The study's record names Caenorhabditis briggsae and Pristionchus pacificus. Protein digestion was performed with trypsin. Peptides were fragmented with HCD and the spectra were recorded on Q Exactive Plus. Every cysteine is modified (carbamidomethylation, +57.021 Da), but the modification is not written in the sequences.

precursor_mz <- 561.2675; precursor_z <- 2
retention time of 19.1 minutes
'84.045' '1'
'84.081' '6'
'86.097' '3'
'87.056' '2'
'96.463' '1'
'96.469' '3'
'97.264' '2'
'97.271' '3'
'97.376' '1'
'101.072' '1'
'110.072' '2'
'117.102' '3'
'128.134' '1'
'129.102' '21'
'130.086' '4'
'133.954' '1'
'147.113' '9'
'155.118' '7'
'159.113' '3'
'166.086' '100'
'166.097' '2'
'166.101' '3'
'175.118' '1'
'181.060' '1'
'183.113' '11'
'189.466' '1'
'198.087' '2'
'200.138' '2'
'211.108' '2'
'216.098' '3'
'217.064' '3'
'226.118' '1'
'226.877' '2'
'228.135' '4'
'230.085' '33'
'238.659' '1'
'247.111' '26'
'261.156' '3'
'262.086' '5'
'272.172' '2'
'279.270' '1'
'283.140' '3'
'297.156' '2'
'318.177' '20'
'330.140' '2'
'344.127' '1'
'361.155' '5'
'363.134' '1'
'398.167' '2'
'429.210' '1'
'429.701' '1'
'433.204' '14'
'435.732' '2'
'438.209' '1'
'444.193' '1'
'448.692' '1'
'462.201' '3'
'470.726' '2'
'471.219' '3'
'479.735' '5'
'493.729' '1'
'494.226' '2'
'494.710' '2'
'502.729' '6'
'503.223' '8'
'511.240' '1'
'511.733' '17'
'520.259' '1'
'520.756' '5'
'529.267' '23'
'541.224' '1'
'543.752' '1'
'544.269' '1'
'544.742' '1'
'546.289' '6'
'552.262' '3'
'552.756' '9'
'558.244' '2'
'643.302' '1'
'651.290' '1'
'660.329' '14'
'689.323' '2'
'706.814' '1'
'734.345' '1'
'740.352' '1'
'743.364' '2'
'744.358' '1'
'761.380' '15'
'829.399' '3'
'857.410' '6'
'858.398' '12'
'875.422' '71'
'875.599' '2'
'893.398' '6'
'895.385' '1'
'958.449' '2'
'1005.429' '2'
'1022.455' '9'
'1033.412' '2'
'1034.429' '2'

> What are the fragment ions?
K-NH3 immonium at 84.081; L/I immonium at 86.097; N immonium at 87.056; y1-H2O at 129.102; y1-NH3 at 130.086; y1 at 147.113; b2-CH4SO at 183.113; internal NT-H2O at 198.087; internal NI-CO at 200.138; internal NT at 216.098; internal NI at 228.135; b2 at 247.111; y2 at 261.156; internal M[Oxidation]N at 262.086; b3-CH4SO at 297.156; y3 at 318.177; internal NTN at 330.140; b3-NH3 at 344.127; b3 at 361.155; internal M[Oxidation]NT at 363.134; y8-H2O 2+ at 429.210; y8-NH3 2+ at 429.701; y4 at 433.204; b4-H2O at 444.193; b4 at 462.201; y9-CH4SO 2+ at 479.735; y9-H2O 2+ at 502.729; y9-NH3 2+ at 503.223; y9 2+ at 511.733; y5-NH3 at 529.267; y5 at 546.289; precursor-H2O 2+ at 552.262; precursor-NH3 2+ at 552.756; y6-NH3 at 643.302; y6 at 660.329; b6 at 689.323; b7-CH4SO at 740.352; y7-H2O at 743.364; y7-NH3 at 744.358; y7 at 761.380; y8-H2O at 857.410; y8-NH3 at 858.398; y8 at 875.422; y9-NH3 at 1005.429; y9 at 1022.455

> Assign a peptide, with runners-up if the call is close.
{"VM[Oxidation]NTNIDGNK": "confident"}

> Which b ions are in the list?
b2, b3, b4 and b6.

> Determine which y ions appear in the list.
y1, y2, y3, y4, y5, y6, y7, y8 and y9.

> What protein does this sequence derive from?
Small ribosomal subunit protein uS13 (WBGene00277091, A0A454XYS4, Pristionchus pacificus), residues 16 to 25.